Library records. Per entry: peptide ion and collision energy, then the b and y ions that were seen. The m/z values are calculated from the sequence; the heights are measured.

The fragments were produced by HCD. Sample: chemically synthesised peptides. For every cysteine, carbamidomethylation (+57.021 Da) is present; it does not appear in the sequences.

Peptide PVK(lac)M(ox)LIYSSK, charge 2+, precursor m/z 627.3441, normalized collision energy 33
'147.113': 100 (y1)
'197.128': 60 (b2)
'234.145': 59 (y2)
'321.177': 75 (y3)
'385.728': 6 (b6++)
'397.245': 87 (b3)
'467.259': 4 (b7++)
'484.240': 94 (y4)
'529.284': 22 (y8++)
'544.280': 45 (b4)
'578.818': 10 (y9++)
'597.324': 39 (y5)
'657.364': 59 (b5)
'710.408': 41 (y6)
'770.448': 41 (b6)
'857.444': 52 (y7)
'933.511': 8 (b7)
'1057.560': 94 (y8)
'1156.628': 29 (y9)

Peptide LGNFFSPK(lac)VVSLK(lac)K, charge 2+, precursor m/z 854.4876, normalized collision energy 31
'147.113': 18 (y1)
'171.113': 16 (b2)
'285.156': 82 (b3)
'347.229': 36 (y2)
'432.224': 23 (b4)
'460.313': 14 (y3)
'473.303': 1 (y7++)
'521.829': 20 (y8++)
'547.345': 49 (y4)
'565.345': 11 (y9++)
'579.293': 12 (b5)
'646.413': 34 (y5)
'666.325': 6 (b6)
'712.413': 2 (y11++)
'745.482': 20 (y6)
'763.377': 1 (b7)
'945.598': 6 (y7)
'963.493': 1 (b8)
'1042.651': 100 (y8)
'1062.562': 2 (b9)
'1129.683': 77 (y9)
'1161.630': 1 (b10)
'1276.751': 47 (y10)
'1423.820': 6 (y11)
'1537.862': 1 (y12)
'1594.884': 1 (y13)

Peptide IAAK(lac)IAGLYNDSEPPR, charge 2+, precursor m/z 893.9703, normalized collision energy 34
'175.119': 52 (y1)
'185.128': 27 (b2)
'256.166': 15 (b3)
'272.172': 4 (y2)
'369.224': 74 (y3)
'456.282': 30 (b4)
'498.267': 4 (y4)
'585.299': 35 (y5)
'700.326': 7 (y6)
'814.369': 9 (y7)
'977.432': 35 (y8)
'1090.516': 10 (y9)
'1147.538': 68 (y10)
'1218.575': 100 (y11)
'1331.659': 48 (y12)
'1531.775': 5 (y13)

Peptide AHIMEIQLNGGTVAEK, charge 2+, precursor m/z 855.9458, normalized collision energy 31
'147.113': 23 (y1)
'209.103': 100 (b2)
'276.155': 14 (y2)
'322.187': 47 (b3)
'347.193': 23 (y3)
'446.261': 12 (y4)
'453.228': 2 (b4)
'547.309': 4 (y5)
'554.284': 1 (b10++)
'565.314': 1 (y11++)
'604.330': 4 (y6)
'661.352': 18 (y7)
'775.394': 37 (y8)
'782.893': 2 (b15++)
'823.413': 3 (b7)
'1258.664': 1 (y12)
'1502.788': 1 (y14)

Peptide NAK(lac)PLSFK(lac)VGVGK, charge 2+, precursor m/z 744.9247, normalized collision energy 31
'147.113': 16 (y1)
'186.087': 14 (b2)
'204.134': 14 (y2)
'303.203': 1 (y3)
'360.224': 13 (y4)
'386.203': 98 (b3)
'447.258': 2 (y8++)
'459.293': 14 (y5)
'483.256': 2 (b4)
'552.327': 5 (y10++)
'652.385': 13 (y11++)
'659.409': 4 (y6)
'806.477': 5 (y7)
'830.441': 1 (b7)
'893.509': 12 (y8)
'1006.593': 11 (y9)
'1030.557': 1 (b8)
'1103.646': 100 (y10)
'1303.762': 1 (y11)

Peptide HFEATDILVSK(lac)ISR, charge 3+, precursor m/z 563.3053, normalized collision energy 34
'175.119': 17 (y1)
'262.151': 13 (y2)
'285.135': 18 (b2)
'288.179': 3 (y4++)
'331.695': 4 (y5++)
'375.235': 23 (y3)
'381.229': 3 (y6++)
'414.177': 6 (b3)
'485.214': 7 (b4)
'575.351': 21 (y4)
'586.262': 4 (b5)
'662.383': 100 (y5)
'701.289': 79 (b6)
'761.452': 79 (y6)
'814.373': 52 (b7)
'874.536': 19 (y7)
'927.457': 21 (b8)
'987.620': 1 (y8)
'1026.526': 3 (b9)
'1113.557': 2 (b10)

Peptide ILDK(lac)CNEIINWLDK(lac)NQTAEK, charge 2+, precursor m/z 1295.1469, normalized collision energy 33
'147.113': 10 (y1)
'227.175': 20 (b2)
'276.155': 15 (y2)
'342.202': 15 (b3)
'347.193': 36 (y3)
'448.240': 49 (y4)
'542.318': 27 (b4)
'576.299': 28 (y5)
'690.342': 77 (y6)
'890.458': 77 (y7)
'1005.485': 100 (y8)
'1118.569': 78 (y9)
'1304.648': 62 (y10)
'1418.691': 89 (y11)
'1531.775': 67 (y12)
'1644.859': 20 (y13)
'1773.902': 6 (y14)

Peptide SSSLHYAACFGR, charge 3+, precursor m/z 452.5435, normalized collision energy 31
'175.071': 46 (b2)
'175.119': 59 (y1)
'190.108': 3 (y3++)
'232.140': 26 (y2)
'256.627': 2 (b5++)
'262.103': 2 (b3)
'270.123': 20 (y4++)
'305.642': 1 (y5++)
'373.677': 4 (b7++)
'379.209': 59 (y3)
'491.222': 99 (y8++)
'512.246': 12 (b5)
'539.240': 48 (y4)
'547.764': 10 (y9++)
'562.745': 1 (b10++)
'591.280': 29 (y10++)
'610.277': 50 (y5)
'634.796': 30 (y11++)
'675.310': 7 (b6)
'681.314': 73 (y6)
'746.347': 18 (b7)
'817.384': 10 (b8)
'844.377': 100 (y7)
'977.415': 1 (b9)
'981.436': 17 (y8)
'1094.520': 1 (y9)

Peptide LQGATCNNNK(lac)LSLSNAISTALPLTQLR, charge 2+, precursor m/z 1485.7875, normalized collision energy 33
'175.119': 12 (y1)
'242.150': 5 (b2)
'288.203': 5 (y2)
'299.171': 4 (b3)
'416.262': 4 (y3)
'517.309': 8 (y4)
'727.446': 100 (y6)
'840.530': 20 (y7)
'911.567': 13 (y8)
'1012.615': 15 (y9)
'1099.647': 40 (y10)
'1212.731': 12 (y11)
'1283.768': 11 (y12)
'1397.811': 14 (y13)
'1484.843': 26 (y14)
'1597.927': 6 (y15)
'1684.959': 24 (y16)
'1798.043': 13 (y17)

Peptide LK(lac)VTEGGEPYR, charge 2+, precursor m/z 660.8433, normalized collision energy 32
'175.119': 7 (y1)
'314.207': 88 (b2)
'338.182': 1 (y2)
'413.276': 20 (b3)
'435.235': 18 (y3)
'492.256': 1 (b9++)
'514.324': 3 (b4)
'564.278': 2 (y4)
'573.787': 1 (b10++)
'604.301': 3 (y10++)
'621.299': 6 (y5)
'643.366': 2 (b5)
'678.321': 35 (y6)
'757.409': 1 (b7)
'807.363': 22 (y7)
'886.452': 1 (b8)
'908.411': 81 (y8)
'983.504': 1 (b9)
'1007.479': 100 (y9)
'1207.595': 3 (y10)